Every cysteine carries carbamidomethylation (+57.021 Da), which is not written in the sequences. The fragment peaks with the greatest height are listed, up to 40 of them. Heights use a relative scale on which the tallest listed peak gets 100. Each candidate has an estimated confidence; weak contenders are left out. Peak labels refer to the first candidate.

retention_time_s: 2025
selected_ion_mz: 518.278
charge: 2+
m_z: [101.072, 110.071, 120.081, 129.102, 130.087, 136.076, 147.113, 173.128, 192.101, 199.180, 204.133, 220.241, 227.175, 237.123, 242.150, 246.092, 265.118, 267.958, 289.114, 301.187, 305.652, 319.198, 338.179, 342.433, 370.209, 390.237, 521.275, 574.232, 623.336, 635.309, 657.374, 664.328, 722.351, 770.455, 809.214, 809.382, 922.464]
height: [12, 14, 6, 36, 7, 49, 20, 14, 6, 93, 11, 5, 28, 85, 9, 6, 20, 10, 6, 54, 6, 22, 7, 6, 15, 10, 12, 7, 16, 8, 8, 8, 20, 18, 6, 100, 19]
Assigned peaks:
m/z 147.11: y1 +K
m/z 319.20: y3 +TA
m/z 390.24: y4 +A
m/z 521.28: y5 +M
m/z 722.35: y7 +SN
m/z 809.38: y8 +S
m/z 922.46: y9 +L
m/z 227.18: b2 +LL
m/z 129.10: y1-H2O
m/z 130.09: y1-NH3
m/z 301.19: y3-H2O
m/z 199.18: a2
m/z 246.09: NM internal
m/z 289.11: SSN internal
Plausible peptides: {"LLSSNMATAK": "99%"}
Neutral mass: 1034.541 Da | Order taken from the database: S4-N5, T8-A9

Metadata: The digest was prepared with trypsin. Fragmentation: HCD; instrument: Q Exactive.